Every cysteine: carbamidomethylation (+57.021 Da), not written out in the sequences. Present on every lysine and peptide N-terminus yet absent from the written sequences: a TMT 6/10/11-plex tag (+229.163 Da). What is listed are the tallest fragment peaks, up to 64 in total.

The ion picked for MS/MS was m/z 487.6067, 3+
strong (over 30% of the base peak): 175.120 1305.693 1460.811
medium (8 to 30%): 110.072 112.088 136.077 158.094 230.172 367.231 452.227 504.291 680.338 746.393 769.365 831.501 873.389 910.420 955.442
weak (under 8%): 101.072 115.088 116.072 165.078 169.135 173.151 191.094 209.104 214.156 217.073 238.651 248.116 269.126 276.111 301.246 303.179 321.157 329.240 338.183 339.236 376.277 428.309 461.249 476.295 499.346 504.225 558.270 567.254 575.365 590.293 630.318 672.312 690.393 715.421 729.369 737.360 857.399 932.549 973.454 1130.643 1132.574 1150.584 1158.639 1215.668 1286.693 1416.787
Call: VVATDRESAQR (99%)
PTMs: only the fixed ones; Calculated mass: 1459.7946 Da; Precursor error: +2.5 ppm; Bond coverage: 8 of 10; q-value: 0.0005; Neutral mass: 1459.798 Da
Fragment annotation: [(175.120, "y1"), (303.179, "y2"), (461.249, "y4"), (590.293, "y5"), (746.393, "y6"), (1132.574, "y10"), (329.240, "b1"), (428.309, "b2"), (499.346, "b3"), (715.421, "b5"), (1158.639, "b9"), (1286.693, "b10"), (158.094, "y1-NH3"), (729.369, "y6-NH3"), (301.246, "a1"), (1130.643, "a9"), (1460.811, "parent"), (101.072, "immonium Q"), (112.088, "immonium R-NH3"), (230.172, "whole tag")]

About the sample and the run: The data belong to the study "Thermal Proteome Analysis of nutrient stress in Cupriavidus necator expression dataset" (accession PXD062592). The sample was prepared from Cupriavidus necator H16. Conditions of this sample: strain: H16; material: cells. Enzyme: trypsin. Which instrument? Q Exactive. Charge deconvolution was applied to those fragments whose charge was readable.